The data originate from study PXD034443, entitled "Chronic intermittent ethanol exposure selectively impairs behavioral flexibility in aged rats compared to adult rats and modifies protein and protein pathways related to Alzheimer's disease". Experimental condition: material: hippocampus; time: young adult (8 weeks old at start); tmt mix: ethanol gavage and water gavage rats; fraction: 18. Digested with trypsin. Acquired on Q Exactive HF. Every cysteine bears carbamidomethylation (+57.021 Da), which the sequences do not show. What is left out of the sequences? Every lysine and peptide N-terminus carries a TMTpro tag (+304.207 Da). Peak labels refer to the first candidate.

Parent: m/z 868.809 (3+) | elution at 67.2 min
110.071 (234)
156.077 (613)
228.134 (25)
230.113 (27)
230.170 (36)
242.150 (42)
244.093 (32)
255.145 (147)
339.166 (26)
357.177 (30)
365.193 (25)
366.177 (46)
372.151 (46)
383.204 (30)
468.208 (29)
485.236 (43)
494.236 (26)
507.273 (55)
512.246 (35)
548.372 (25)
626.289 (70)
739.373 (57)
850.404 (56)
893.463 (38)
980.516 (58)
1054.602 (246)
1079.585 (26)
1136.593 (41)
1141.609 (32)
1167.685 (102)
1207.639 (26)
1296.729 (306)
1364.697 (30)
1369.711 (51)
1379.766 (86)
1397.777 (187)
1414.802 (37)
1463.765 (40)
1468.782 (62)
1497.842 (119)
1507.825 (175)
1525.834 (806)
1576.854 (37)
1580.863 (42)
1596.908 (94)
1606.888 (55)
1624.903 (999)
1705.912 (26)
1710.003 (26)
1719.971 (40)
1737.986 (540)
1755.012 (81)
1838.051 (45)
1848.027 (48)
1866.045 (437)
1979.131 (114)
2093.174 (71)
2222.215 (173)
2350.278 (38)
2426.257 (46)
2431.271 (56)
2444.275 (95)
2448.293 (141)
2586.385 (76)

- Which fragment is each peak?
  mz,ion
156.077,y1
255.145,y2
383.204,y3
512.246,y4
626.289,y5
739.373,y6
980.516,y8
1079.585,y9
1207.639,y10
507.273,b2
1054.602,b4
1167.685,b5
1296.729,b6
1397.777,b7
1525.834,b8
1624.903,b9
1737.986,b10
1866.045,b11
1979.131,b12
2093.174,b13
2222.215,b14
2350.278,b15
365.193,y3-H2O
366.177,y3-NH3
494.236,y4-H2O
850.404,y7-NH3
1379.766,b7-H2O
1507.825,b8-H2O
1606.888,b9-H2O
1719.971,b10-H2O
1848.027,b11-H2O
1497.842,a8
1596.908,a9
1710.003,a10
1838.051,a11
228.134,int. QV
230.113,int. TQ
242.150,int. IQ
244.093,int. NE
339.166,int. LNE-H2O
357.177,int. LNE
372.151,int. NEQ
485.236,int. QLNE
110.071,imm(H)

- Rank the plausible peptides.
  SDKDLETQVIQLNEQVH - 99%